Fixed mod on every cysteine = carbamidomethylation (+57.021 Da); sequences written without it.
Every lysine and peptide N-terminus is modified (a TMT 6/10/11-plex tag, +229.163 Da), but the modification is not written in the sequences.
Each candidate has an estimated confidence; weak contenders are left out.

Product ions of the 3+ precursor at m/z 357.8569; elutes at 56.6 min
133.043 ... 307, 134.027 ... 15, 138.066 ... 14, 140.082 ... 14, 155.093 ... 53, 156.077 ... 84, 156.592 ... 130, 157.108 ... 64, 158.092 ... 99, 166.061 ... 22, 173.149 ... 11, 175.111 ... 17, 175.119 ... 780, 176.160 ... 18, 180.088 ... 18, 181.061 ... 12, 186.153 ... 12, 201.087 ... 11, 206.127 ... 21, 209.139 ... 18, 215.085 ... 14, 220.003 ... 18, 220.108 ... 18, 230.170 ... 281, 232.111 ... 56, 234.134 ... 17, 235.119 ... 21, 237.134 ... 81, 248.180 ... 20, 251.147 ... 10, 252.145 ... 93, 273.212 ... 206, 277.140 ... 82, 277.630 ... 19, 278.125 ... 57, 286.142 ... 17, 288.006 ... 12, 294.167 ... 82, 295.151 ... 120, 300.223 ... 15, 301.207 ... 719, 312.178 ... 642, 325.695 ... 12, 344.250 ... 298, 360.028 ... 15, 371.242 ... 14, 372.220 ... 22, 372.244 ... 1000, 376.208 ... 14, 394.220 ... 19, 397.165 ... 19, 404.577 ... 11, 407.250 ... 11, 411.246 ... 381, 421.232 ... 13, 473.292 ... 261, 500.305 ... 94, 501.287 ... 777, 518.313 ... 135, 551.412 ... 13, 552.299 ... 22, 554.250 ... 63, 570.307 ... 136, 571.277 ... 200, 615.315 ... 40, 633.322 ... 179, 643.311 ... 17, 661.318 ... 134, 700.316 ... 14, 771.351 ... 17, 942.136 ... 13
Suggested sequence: AAECVHR [99%]
Elemental formula: C41[13C]4H75N14[15N]O13S
Calculated monoisotopic mass: 1070.5494 Da
Precursor mass error: -0.5 ppm
Bond coverage: 6 of 6
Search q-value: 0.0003
Species: Homo sapiens
Neutral mass: 1070.549 Da
Peaks accounted for: 133.043 is imm(C(cam)), 156.592 is y2++, 157.108 is y1-H2O, 158.092 is y1-NH3, 175.119 is y1, 201.087 is internal-AE, 206.127 is y3++, 209.139 is internal-VH-CO, 230.170 is tag ion, 237.134 is internal-VH, 273.212 is a1, 277.630 is y4-NH3++, 286.142 is y4++, 294.167 is y2-H2O, 295.151 is y2-NH3, 301.207 is b1, 312.178 is y2, 344.250 is a2, 372.244 is b2, 394.220 is y3-NH3, 397.165 is internal-CVH, 411.246 is y3, 473.292 is a3, 501.287 is b3, 554.250 is y4-NH3, 571.277 is y4, 633.322 is a4, 643.311 is b4-H2O, 661.318 is b4, 700.316 is y5, 771.351 is y6

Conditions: The sample is from Homo sapiens. Experimental condition: material: lung tissue; clinical group: never-smoker lung adenocarcinoma without EGFR or ALK alteration; extract: tryptic peptides, high-pH reversed-phase fraction, global proteome; fraction: 10. Proteins were proteolysed with trypsin. Instrument and fragmentation method: Q Exactive, HCD.